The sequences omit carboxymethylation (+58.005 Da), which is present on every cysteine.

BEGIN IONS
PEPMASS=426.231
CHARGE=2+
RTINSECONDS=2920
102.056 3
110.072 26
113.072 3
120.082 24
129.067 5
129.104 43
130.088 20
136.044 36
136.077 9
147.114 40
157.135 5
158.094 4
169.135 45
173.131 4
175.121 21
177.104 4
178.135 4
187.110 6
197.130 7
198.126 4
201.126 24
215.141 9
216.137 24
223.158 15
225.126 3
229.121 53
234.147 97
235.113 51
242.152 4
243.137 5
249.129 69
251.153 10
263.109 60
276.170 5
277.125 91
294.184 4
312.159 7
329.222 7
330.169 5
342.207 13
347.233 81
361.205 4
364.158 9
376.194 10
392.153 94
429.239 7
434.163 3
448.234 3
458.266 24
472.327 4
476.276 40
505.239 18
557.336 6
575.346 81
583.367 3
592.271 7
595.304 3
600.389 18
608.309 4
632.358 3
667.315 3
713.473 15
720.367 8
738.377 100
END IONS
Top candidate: LM(diox)VELSK
Probability correct: 90%
Other contenders: none found
Monoisotopic mass: 850.4470 Da
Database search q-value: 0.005
Measured neutral mass: 850.447 Da
Order taken from the database: none
Identified fragments:
102.056  immonium E
129.104  y1-18
130.088  y1-17
147.114  y1
173.131  internal LS-28
201.126  internal LS
215.141  internal EL-28
216.137  y2-18
225.126  internal EL-18
229.121  internal VE
234.147  y2
235.113  internal M(diox)V-28
243.137  internal EL
249.129  a2
263.109  internal M(diox)V
277.125  b2
312.159  internal ELS-18
329.222  y3-18
330.169  internal ELS
342.207  internal VEL
347.233  y3
376.194  b3
392.153  internal M(diox)VE
429.239  internal VELS
458.266  y4-18
476.276  y4
505.239  b4
557.336  y5-18
575.346  y5
720.367  y6-18
738.377  y6

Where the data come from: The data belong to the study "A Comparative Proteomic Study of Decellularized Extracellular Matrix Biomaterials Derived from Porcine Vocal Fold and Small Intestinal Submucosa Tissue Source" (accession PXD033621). The sample originates from Sus scrofa. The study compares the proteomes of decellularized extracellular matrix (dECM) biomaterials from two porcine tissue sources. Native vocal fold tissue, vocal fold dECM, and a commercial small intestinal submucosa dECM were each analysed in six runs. Digested with trypsin. The experiment used Orbitrap Fusion as its mass spectrometer.